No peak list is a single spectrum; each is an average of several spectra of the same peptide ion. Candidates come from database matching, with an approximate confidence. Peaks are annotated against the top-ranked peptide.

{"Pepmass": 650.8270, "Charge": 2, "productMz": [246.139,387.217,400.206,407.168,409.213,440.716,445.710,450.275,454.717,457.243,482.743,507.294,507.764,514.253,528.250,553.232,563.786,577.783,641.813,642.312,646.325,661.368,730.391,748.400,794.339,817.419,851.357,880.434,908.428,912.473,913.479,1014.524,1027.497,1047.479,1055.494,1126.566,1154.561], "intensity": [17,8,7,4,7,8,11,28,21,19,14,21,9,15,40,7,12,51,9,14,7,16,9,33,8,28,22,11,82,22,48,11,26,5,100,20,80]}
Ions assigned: 246.139 [y2 +VQ]; 553.232 [y4 +C[+57.0215]F]; 794.339 [y7 +PGS]; 851.357 [y8 +G]; 1047.479 [y10 +PV]; 450.275 [b4]; 507.294 [b5 +G]; 661.368 [b7 +PG]; 748.400 [b8 +S]; 908.428 [b9 +C[+57.0215]]; 454.717 [b9^2]; 1055.494 [b10 +F]; 528.250 [b10^2]; 1154.561 [b11 +V]; 577.783 [b11^2]; 730.391 [b8-18]; 445.710 [b9-18^2]; 880.434 [a9]; 1027.497 [a10]; 1126.566 [a11]; 641.813 [parent-18^2]; 407.168 [int. C[+57.0215]FV]; 642.312 [parent-18^2 iso1]
Likeliest peptide: RPPVGPGSC[+57.0215]FVQ
Conf.: 0.99
Modifications: carbamidomethylation on C9
Molecular formula: C57H89N17O16S
Calculated mass: 1299.6394 Da
Share of listed intensity explained: 75%
Bond coverage: 8 of 11
Residues the ladder does not order: R1-P2, P3-V4, P6-G7

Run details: Material from Zea mays was analysed. Fragmentation was carried out by CID.